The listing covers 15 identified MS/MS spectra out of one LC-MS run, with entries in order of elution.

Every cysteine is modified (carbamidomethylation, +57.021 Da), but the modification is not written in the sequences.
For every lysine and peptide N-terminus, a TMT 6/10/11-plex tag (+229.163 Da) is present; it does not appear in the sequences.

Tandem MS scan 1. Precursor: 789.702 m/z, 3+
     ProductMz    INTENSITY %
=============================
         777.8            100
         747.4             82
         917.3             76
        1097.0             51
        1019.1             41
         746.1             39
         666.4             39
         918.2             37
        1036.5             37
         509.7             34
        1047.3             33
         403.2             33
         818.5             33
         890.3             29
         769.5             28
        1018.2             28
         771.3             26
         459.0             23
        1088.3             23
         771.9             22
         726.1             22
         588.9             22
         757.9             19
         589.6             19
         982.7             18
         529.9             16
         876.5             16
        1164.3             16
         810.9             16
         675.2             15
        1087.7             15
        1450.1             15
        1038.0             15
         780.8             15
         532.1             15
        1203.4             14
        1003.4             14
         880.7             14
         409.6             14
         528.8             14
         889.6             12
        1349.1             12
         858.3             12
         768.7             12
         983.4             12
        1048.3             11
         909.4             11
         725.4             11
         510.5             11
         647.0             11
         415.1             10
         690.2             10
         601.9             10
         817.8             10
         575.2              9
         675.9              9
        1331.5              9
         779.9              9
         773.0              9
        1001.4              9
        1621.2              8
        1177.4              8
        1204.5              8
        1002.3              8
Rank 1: TCQGAAVTGQQCEGTGEEVR
Estimated probability: 99%
Other contenders: nothing close
Intensity explained: 50% | Cleavages seen: 14 of 19 | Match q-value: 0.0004 | Organism: Mus musculus
Matched peaks: 403.2 -> y3; 532.1 -> y4; 647.0 -> y11++; 666.4 -> b11++; 675.2 -> y12++; 690.2 -> y6; 726.1 -> y13++; 746.1 -> b12++; 747.4 -> y7 or b5; 810.9 -> y15++ or b13++; 818.5 -> b6; 858.3 -> y8-H2O; 876.5 -> y8; 890.3 -> b15++; 909.4 -> b16-H2O++; 917.3 -> b7; 918.2 -> b7 isotope; 983.4 -> b17++; 1019.1 -> y19++; 1036.5 -> y9; 1047.3 -> b18++; 1097.0 -> b19++; 1164.3 -> y10

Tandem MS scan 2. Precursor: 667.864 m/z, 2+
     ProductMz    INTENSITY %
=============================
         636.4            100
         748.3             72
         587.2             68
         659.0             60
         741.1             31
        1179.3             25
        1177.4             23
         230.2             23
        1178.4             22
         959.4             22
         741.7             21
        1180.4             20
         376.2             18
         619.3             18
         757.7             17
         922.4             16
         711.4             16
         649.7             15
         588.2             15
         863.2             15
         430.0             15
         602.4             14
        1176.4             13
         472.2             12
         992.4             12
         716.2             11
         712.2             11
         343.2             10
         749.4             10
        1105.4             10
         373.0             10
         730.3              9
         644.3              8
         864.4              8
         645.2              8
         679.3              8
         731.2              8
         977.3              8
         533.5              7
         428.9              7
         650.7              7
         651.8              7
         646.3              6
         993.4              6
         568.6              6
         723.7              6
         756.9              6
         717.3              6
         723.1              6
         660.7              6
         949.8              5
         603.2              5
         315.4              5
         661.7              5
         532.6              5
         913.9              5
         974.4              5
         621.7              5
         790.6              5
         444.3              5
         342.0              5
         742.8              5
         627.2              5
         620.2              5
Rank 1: LEDENEK
Estimated probability: 95%
Other contenders: nothing close
Intensity explained: 41% | Cleavages seen: 5 of 6 | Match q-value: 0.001
Matched peaks: 343.2 -> b1; 376.2 -> y1; 444.3 -> a2; 472.2 -> b2; 587.2 -> b3; 588.2 -> b3 isotope; 619.3 -> y3; 620.2 -> y3 isotope; 659.0 -> precursor-H2O++; 716.2 -> b4; 717.3 -> b4 isotope; 730.3 -> y4-H2O; 748.3 -> y4; 749.4 -> y4 isotope; 863.2 -> y5; 864.4 -> y5 isotope; 959.4 -> b6; 974.4 -> y6-H2O; 992.4 -> y6; 993.4 -> y6 isotope

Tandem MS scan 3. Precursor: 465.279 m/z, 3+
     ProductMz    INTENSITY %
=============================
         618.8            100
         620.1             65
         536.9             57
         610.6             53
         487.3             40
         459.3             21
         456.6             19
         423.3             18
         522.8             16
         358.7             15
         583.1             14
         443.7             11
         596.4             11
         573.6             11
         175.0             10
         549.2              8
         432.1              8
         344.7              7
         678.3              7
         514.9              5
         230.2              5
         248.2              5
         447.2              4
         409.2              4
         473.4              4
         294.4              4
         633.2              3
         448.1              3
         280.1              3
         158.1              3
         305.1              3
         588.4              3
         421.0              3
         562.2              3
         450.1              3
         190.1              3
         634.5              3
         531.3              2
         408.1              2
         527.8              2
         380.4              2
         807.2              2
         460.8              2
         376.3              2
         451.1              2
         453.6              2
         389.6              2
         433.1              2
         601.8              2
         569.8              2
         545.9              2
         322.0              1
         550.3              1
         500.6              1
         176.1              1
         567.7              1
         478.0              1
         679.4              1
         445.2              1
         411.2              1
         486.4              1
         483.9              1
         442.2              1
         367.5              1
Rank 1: KEEQVFR
Estimated probability: 99%
Other contenders: nothing close
Intensity explained: 40% | Cleavages seen: 6 of 6 | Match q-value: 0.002 | Organism: Mus musculus
Matched peaks: 158.1 -> y1-NH3; 175.0 -> y1; 305.1 -> y2-NH3; 358.7 -> b2++; 421.0 -> y3; 423.3 -> b3++; 459.3 -> precursor-H2O+++; 487.3 -> b4++; 536.9 -> b5++; 549.2 -> y4; 550.3 -> y4 isotope; 610.6 -> b6++; 678.3 -> y5; 679.4 -> y5 isotope; 807.2 -> y6

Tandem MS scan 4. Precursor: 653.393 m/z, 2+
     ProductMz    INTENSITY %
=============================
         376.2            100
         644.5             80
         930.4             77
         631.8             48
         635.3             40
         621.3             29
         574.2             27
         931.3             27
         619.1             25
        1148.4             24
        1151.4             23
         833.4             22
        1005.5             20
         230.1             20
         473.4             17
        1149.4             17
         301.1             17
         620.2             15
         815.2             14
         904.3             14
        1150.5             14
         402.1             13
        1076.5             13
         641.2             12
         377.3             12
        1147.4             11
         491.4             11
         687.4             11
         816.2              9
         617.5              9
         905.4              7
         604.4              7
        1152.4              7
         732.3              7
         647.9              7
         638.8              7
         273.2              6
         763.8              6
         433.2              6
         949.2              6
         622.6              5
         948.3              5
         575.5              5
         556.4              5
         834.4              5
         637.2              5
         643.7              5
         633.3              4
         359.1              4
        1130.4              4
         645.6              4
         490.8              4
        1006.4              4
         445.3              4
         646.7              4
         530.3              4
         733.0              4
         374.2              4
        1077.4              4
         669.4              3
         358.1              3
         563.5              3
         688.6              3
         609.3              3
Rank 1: ATATLQDK
Estimated probability: 99%
Other contenders: nothing close
Intensity explained: 56% | Cleavages seen: 7 of 7 | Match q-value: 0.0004 | Organism: Mus musculus
Matched peaks: 273.2 -> a1; 301.1 -> b1; 359.1 -> y1-NH3; 374.2 -> a2; 376.2 -> y1; 377.3 -> y1 isotope; 402.1 -> b2; 445.3 -> a3; 491.4 -> y2; 574.2 -> b4; 619.1 -> y3; 644.5 -> precursor-H2O++; 687.4 -> b5; 688.6 -> b5 isotope; 732.3 -> y4; 815.2 -> b6; 816.2 -> b6 isotope; 833.4 -> y5; 834.4 -> y5 isotope; 904.3 -> y6; 905.4 -> y6 isotope; 930.4 -> b7; 931.3 -> b7 isotope; 1005.5 -> y7; 1006.4 -> y7 isotope

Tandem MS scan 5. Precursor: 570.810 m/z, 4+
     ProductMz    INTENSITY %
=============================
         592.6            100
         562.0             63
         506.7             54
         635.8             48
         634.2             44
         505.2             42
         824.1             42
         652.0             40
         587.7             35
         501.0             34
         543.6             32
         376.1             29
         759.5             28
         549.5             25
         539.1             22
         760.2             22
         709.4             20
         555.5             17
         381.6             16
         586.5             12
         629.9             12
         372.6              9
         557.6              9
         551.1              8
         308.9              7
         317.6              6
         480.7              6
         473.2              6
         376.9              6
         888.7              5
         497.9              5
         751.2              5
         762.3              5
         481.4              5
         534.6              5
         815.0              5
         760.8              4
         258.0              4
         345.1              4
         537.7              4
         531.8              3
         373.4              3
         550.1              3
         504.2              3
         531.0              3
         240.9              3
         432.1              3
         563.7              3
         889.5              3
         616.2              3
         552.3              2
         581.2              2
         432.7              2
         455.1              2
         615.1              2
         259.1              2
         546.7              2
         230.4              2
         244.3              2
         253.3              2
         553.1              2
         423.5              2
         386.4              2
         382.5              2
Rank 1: DKEETIQDTQEEK
Estimated probability: 99%
Other contenders: nothing close
Intensity explained: 34% | Cleavages seen: 8 of 12 | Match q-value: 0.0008 | Organism: Mus musculus
Matched peaks: 345.1 -> b1; 376.1 -> y1; 376.9 -> y1 isotope; 381.6 -> y4++; 505.2 -> y2; 587.7 -> b6++; 634.2 -> y3; 652.0 -> b7++; 709.4 -> b8++; 760.2 -> b9++; 762.3 -> y4; 824.1 -> b10++

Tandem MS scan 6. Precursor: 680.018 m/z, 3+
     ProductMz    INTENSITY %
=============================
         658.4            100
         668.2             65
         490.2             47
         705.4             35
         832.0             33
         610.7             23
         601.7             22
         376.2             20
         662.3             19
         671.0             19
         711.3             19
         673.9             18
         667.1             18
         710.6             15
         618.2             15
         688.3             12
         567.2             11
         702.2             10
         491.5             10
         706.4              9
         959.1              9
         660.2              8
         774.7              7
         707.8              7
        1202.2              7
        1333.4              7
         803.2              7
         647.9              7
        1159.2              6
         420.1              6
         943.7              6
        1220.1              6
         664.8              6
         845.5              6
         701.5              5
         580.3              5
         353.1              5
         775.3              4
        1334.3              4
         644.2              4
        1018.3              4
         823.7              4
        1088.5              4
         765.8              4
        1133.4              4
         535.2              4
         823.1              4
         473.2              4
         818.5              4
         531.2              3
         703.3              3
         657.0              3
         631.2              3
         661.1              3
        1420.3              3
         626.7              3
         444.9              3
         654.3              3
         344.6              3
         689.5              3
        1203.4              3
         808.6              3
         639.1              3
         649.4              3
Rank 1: VDEETSQDSLSQNK
Estimated probability: 99%
Other contenders: nothing close
Intensity explained: 60% | Cleavages seen: 9 of 13 | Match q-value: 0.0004 | Organism: Mus musculus
Matched peaks: 353.1 -> y4++; 376.2 -> y1; 473.2 -> y2-NH3; 490.2 -> y2; 567.2 -> b8++; 601.7 -> b9-H2O++; 610.7 -> b9++; 618.2 -> y3 or y9++; 658.4 -> b10-H2O++; 667.1 -> b10++; 673.9 -> precursor-H2O+++; 688.3 -> y4-NH3; 702.2 -> b4; 703.3 -> b4 isotope; 705.4 -> y4; 706.4 -> y4 isotope; 711.3 -> b11++; 803.2 -> b5; 818.5 -> y5; 832.0 -> b13++; 1018.3 -> b7; 1133.4 -> b8; 1333.4 -> b10; 1334.3 -> b10 isotope

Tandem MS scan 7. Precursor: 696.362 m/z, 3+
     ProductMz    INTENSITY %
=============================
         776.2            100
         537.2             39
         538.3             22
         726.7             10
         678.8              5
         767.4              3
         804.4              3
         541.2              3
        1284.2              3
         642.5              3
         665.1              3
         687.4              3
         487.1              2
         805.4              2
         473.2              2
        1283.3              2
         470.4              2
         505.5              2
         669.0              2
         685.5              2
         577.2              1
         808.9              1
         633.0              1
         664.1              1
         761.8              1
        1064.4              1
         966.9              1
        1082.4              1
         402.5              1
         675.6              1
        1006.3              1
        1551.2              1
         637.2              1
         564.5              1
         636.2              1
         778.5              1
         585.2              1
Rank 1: AADPGPGSGAASDPAVPPPAR
Estimated probability: 90%
Other contenders: nothing close
Intensity explained: 71% | Cleavages seen: 5 of 20 | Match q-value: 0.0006 | Organism: Mus musculus
Matched peaks: 487.1 -> b3; 537.2 -> y5; 541.2 -> b11++; 642.5 -> b13++; 726.7 -> b15++; 776.2 -> b16++; 804.4 -> y8; 805.4 -> y8 isotope; 1283.3 -> b13

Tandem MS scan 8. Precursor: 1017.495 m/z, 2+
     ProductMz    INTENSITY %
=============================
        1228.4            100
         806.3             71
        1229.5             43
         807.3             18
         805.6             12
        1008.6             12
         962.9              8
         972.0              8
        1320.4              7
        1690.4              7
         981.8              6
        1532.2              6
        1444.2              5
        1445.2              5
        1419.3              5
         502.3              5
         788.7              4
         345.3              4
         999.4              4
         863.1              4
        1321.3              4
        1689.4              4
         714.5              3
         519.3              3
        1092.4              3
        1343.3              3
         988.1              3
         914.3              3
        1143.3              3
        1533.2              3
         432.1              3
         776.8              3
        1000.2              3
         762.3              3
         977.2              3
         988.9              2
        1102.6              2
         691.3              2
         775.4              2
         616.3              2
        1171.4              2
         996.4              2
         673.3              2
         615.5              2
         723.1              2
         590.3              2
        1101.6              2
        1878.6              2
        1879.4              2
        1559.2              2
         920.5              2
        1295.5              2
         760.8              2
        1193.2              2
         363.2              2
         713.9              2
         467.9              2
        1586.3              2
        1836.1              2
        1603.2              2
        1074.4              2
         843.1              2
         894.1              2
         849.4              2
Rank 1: DSSATDGPCAEVLAQQR
Estimated probability: 99%
Other contenders: nothing close
Intensity explained: 66% | Cleavages seen: 10 of 16 | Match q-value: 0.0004 | Organism: Mus musculus
Matched peaks: 432.1 -> b2; 502.3 -> y4; 519.3 -> b3; 590.3 -> b4; 673.3 -> b5-H2O; 691.3 -> b5; 806.3 -> b6; 807.3 -> b6 isotope; 863.1 -> b7; 914.3 -> y8; 1008.6 -> precursor-H2O++; 1092.4 -> a9; 1171.4 -> y10; 1228.4 -> y11; 1229.5 -> y11 isotope; 1320.4 -> b11; 1321.3 -> b11 isotope; 1419.3 -> b12

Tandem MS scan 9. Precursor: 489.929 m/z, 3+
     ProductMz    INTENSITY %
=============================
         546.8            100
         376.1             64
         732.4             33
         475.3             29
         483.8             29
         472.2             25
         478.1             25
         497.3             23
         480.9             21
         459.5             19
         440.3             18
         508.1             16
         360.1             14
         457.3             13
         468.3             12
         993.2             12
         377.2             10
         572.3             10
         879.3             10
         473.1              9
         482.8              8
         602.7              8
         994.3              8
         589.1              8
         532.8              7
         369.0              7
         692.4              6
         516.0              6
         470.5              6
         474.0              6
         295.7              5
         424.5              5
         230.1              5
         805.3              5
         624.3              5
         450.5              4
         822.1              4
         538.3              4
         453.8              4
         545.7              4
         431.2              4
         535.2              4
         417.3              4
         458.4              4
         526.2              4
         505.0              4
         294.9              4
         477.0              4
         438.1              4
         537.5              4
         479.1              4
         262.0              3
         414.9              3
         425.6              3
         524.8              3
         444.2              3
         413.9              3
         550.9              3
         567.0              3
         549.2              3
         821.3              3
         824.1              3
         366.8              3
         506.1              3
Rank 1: EEDEFNVK
Estimated probability: 90%
Other contenders: nothing close
Intensity explained: 53% | Cleavages seen: 4 of 7 | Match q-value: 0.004
Matched peaks: 376.1 -> y1; 377.2 -> y1 isotope; 440.3 -> b5++; 457.3 -> y2-H2O; 458.4 -> y2-H2O isotope; 475.3 -> y2; 483.8 -> precursor-H2O+++; 497.3 -> b6++; 546.8 -> b7++; 572.3 -> y3-NH3; 589.1 -> y3; 732.4 -> b4; 879.3 -> b5; 993.2 -> b6; 994.3 -> b6 isotope

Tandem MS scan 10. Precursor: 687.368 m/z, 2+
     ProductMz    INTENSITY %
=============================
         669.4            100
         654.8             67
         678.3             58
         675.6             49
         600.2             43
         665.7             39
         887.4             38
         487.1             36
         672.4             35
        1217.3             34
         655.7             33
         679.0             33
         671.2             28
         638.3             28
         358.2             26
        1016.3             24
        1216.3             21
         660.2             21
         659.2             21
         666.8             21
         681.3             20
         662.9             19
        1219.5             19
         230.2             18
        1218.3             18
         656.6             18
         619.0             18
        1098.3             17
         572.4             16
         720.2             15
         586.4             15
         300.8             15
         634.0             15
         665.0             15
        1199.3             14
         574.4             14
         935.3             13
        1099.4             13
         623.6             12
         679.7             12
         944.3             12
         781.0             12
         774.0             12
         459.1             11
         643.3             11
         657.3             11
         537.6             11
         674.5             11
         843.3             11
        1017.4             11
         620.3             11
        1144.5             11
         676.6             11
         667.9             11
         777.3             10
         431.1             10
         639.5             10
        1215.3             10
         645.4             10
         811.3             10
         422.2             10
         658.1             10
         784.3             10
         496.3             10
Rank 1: QEISTFYTR
Estimated probability: 99%
Other contenders: nothing close
Intensity explained: 20% | Cleavages seen: 4 of 8 | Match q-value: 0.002
Matched peaks: 358.2 -> b1; 459.1 -> a2; 487.1 -> b2; 600.2 -> b3; 678.3 -> precursor-H2O++; 887.4 -> y7; 935.3 -> b6; 1016.3 -> y8; 1017.4 -> y8 isotope

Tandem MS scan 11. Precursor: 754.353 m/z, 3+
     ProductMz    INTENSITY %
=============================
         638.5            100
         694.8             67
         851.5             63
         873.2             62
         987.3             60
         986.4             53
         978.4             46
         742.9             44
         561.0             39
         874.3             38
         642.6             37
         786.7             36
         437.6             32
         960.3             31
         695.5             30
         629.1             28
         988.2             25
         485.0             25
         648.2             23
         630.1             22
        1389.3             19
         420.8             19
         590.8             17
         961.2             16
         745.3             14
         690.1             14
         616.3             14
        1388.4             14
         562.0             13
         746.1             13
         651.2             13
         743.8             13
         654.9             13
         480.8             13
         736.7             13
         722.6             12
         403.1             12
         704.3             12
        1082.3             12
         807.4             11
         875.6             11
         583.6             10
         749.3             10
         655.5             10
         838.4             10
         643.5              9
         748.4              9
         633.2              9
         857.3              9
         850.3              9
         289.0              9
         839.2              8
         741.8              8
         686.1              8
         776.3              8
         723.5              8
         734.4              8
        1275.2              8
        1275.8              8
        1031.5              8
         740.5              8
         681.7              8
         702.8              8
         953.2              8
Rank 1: YSYLTEPSMSPQSPCER
Estimated probability: 99%
Other contenders: nothing close
Intensity explained: 41% | Cleavages seen: 7 of 16 | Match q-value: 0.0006 | Organism: Mus musculus
Matched peaks: 480.8 -> y8++; 561.0 -> y4; 562.0 -> y4 isotope; 629.1 -> y11-H2O++; 638.5 -> y11++; 648.2 -> y5; 651.2 -> b9++; 694.8 -> b10++; 702.8 -> y12++; 734.4 -> b11-H2O++; 748.4 -> precursor-H2O+++; 776.3 -> y6; 807.4 -> b12++; 857.3 -> b5; 873.2 -> y7; 874.3 -> y7 isotope; 960.3 -> y8; 961.2 -> y8 isotope; 986.4 -> b6

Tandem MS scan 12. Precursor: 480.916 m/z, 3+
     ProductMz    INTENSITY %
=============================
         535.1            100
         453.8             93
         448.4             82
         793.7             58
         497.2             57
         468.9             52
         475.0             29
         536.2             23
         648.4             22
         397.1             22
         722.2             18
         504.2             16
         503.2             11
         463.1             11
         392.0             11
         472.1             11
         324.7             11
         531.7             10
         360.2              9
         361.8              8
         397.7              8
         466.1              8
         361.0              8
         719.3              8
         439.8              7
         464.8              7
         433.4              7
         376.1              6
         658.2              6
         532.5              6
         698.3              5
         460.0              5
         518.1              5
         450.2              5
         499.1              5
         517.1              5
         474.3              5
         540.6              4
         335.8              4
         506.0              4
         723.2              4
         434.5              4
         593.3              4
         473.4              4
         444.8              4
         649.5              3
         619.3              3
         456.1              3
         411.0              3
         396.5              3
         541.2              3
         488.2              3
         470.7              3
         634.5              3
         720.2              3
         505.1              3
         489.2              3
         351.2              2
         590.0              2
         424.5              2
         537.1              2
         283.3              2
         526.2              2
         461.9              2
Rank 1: ESFEAISSWR
Estimated probability: 99%
Other contenders: nothing close
Intensity explained: 60% | Cleavages seen: 5 of 9 | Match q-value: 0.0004 | Organism: Mus musculus
Matched peaks: 324.7 -> y5++; 360.2 -> y6++; 361.8 -> b4++; 397.1 -> b5++; 448.4 -> y3; 453.8 -> b6++; 475.0 -> precursor-H2O+++; 497.2 -> b7++; 531.7 -> b8-H2O++; 535.1 -> y4; 536.2 -> y4 isotope; 593.3 -> b3; 648.4 -> y5; 649.5 -> y5 isotope; 719.3 -> y6; 720.2 -> y6 isotope; 722.2 -> b4; 723.2 -> b4 isotope

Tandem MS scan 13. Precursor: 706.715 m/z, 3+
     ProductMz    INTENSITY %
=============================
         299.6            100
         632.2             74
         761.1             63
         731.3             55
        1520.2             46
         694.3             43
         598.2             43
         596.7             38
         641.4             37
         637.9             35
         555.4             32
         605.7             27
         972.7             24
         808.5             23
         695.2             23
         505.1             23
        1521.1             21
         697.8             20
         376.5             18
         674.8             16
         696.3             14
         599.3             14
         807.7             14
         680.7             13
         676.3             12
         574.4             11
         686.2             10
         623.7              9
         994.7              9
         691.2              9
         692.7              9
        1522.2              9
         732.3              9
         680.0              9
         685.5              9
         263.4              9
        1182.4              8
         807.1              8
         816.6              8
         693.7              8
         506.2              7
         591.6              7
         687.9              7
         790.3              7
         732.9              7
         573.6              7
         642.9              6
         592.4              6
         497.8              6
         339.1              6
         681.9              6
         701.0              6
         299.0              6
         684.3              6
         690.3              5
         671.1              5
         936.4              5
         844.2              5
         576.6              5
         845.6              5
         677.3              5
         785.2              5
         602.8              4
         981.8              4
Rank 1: RPDPGPSPLGAIPELGCR
Estimated probability: 99%
Other contenders: nothing close
Intensity explained: 47% | Cleavages seen: 9 of 17 | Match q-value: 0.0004 | Organism: Mus musculus
Matched peaks: 299.6 -> b3++; 376.5 -> b5++; 505.1 -> y4; 506.2 -> y4 isotope; 573.6 -> b9++; 591.6 -> y11++; 598.2 -> b3; 599.3 -> b3 isotope; 602.8 -> b10++; 637.9 -> b11++; 674.8 -> y13-H2O++; 684.3 -> y13++; 685.5 -> b12-H2O++; 694.3 -> b12++; 731.3 -> y6; 732.3 -> y6 isotope; 761.1 -> y15++; 807.7 -> b14++; 844.2 -> y7; 936.4 -> b7; 972.7 -> b17++; 1182.4 -> y11

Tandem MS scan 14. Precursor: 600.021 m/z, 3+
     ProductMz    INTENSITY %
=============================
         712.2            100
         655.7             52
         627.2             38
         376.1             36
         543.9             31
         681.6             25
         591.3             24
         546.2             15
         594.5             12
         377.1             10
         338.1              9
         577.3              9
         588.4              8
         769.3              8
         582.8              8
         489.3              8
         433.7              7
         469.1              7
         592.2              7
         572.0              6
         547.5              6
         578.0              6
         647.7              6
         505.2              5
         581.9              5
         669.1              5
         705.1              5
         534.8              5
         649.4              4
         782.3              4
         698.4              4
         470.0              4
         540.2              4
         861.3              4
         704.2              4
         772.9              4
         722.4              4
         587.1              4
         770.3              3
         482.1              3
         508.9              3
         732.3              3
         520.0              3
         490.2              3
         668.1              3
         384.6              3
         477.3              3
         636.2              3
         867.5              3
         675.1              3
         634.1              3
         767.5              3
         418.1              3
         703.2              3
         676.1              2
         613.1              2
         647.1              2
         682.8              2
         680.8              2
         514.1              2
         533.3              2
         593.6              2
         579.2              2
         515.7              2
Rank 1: APGVAAAVAEDAGLK
Estimated probability: 90%
Other contenders: nothing close
Intensity explained: 53% | Cleavages seen: 7 of 14 | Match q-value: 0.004 | Organism: Mus musculus
Matched peaks: 376.1 -> y1; 377.1 -> y1 isotope; 489.3 -> y2; 490.2 -> y2 isotope; 546.2 -> y3; 582.8 -> b11-H2O++ or b11-NH3++; 591.3 -> b11++; 627.2 -> b12++; 655.7 -> b13++; 712.2 -> b14++; 732.3 -> y5; 767.5 -> b7; 861.3 -> y6

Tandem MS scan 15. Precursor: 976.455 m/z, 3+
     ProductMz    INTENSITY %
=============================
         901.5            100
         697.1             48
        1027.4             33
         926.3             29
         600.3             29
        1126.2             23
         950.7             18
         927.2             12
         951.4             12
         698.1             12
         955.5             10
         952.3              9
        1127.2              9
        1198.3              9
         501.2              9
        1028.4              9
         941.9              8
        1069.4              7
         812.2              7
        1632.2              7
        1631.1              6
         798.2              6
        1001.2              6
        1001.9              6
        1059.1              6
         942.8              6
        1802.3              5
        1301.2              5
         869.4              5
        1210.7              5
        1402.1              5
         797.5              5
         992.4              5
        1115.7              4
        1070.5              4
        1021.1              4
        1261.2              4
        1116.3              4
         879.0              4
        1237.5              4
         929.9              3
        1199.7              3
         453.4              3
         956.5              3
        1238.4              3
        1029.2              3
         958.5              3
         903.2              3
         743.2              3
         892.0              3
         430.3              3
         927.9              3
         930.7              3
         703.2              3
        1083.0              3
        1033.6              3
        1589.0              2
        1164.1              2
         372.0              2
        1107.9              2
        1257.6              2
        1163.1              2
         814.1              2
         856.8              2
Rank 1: AAEVPSSVVEDCDNVVTGGDPFYDR
Estimated probability: 99%
Other contenders: nothing close
Intensity explained: 67% | Cleavages seen: 9 of 24 | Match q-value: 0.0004 | Organism: Mus musculus
Matched peaks: 372.0 -> b2; 501.2 -> b3; 600.3 -> b4 or y4; 697.1 -> y5; 698.1 -> y5 isotope; 812.2 -> y6; 901.5 -> b15++; 926.3 -> y8; 927.2 -> y8 isotope; 929.9 -> y16++; 941.9 -> b16-H2O++; 950.7 -> b16++; 992.4 -> b17-H2O++; 1027.4 -> y9; 1028.4 -> y9 isotope; 1069.4 -> b9; 1070.5 -> b9 isotope; 1126.2 -> y10; 1127.2 -> y10 isotope; 1198.3 -> b10

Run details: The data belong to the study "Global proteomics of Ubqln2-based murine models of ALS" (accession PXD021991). Species in the dataset: Homo sapiens and Mus musculus. Sample conditions: material: hippocampus; tmt channels: Ubqln2 knockout and wild type littermates mixed; method: TMT10-plex SPS-MS3, Orbitrap Fusion; fraction: 5. The proteins underwent trypsin digestion. How were the ions fragmented? By CID. Fragments were measured at unit resolution, so match them within 0.5 m/z.